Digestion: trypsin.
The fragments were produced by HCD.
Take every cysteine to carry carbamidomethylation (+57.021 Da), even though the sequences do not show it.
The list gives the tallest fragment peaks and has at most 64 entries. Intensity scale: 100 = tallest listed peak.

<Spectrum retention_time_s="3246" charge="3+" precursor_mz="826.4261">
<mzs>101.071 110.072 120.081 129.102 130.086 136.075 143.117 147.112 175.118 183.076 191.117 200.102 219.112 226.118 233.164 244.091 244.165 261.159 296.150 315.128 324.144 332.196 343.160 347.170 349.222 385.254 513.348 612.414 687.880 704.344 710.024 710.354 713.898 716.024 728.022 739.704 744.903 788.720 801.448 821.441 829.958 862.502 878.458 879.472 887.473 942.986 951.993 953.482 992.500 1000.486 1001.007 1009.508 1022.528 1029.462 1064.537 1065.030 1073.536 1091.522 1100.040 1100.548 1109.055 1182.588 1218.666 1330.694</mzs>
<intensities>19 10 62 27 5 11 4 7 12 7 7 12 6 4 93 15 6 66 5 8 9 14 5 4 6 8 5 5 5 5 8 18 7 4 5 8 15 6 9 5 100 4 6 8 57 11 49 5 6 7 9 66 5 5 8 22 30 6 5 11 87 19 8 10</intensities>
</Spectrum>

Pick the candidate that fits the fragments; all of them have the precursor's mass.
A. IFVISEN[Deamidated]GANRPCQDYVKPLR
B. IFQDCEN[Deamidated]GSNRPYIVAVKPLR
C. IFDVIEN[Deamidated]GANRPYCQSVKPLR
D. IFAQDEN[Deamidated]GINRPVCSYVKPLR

Selected: D, IFAQDEN[Deamidated]GINRPVCSYVKPLR. b and y ions matched to peaks: 7 for A, 7 for B, 7 for C and 17 for D.

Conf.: very strong, 99%
Peak identities: imm Q at 101.071, imm F at 120.081, imm Y at 136.075, y1 at 175.118, int(FA-CO) at 191.117, int(AQ) at 200.102, int(FA) at 219.112, a2 at 233.164, int(QD) at 244.091, b2 at 261.159, int(AQD) at 315.128, b3 at 332.196, int(FAQ) at 347.170, y3 at 385.254, y4 at 513.348, y5 at 612.414, y11 2+ at 687.880, y18 3+ at 716.024, y19 3+ at 739.704, y12 2+ at 744.903, y13 2+ at 801.448, y14-NH3 2+ at 821.441, y14 2+ at 829.958, y15 2+ at 887.473, y16-H2O 2+ at 942.986, y16 2+ at 951.993, y17 2+ at 1009.508, y18-H2O 2+ at 1064.537, y18-NH3 2+ at 1065.030, y18 2+ at 1073.536, y19-H2O 2+ at 1100.040, y19-NH3 2+ at 1100.548, y19 2+ at 1109.055, y20 2+ at 1182.588, y10 at 1218.666